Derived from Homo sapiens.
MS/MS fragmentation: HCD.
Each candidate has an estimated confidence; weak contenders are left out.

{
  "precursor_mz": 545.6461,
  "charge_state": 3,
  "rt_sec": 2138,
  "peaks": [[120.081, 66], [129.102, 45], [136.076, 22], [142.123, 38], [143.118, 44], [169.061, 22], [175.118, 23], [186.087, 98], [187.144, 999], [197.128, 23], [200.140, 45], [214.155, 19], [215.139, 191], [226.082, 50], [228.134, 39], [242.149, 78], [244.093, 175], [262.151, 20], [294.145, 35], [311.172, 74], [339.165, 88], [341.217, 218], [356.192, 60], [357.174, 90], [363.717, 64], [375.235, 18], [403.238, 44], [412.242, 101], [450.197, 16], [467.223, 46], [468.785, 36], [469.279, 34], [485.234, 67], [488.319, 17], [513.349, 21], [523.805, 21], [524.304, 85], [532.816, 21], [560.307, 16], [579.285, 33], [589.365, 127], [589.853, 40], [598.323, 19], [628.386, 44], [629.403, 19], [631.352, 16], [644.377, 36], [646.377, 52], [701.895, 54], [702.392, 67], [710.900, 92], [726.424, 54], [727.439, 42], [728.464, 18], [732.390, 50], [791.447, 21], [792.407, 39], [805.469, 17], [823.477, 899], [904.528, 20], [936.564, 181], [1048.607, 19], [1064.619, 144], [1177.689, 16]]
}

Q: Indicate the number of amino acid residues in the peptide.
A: It contains 14 residues.

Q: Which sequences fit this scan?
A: TIENIQLPHTLLSR (prob. 99%)

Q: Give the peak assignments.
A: 175.12 = y1, 187.14 = a2, 197.13 = b2-H2O, 200.14 = int. NI-CO, 214.16 = int. IQ-CO, 215.14 = b2, 226.08 = int. EN-H2O, 228.13 = int. NI, 242.15 = int. IQ, 244.09 = int. EN, 262.15 = y2, 339.17 = int. IEN-H2O, 356.19 = int. NIQ, 357.17 = int. IEN, 363.72 = y6²⁺, 375.24 = y3, 403.24 = y7-H2O²⁺, 412.24 = y7²⁺, 468.79 = y8²⁺, 469.28 = int. NIQL, 485.23 = int. ENIQ, 488.32 = y4, 523.81 = y9-H2O²⁺, 524.30 = y9-NH3²⁺, 532.82 = y9²⁺, 589.37 = y5, 646.38 = y11²⁺, 701.90 = y12-H2O²⁺, 702.39 = y12-NH3²⁺, 710.90 = y12²⁺, 726.42 = y6, 805.47 = y7-H2O, 823.48 = y7, 936.56 = y8, 1064.62 = y9

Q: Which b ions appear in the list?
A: b2.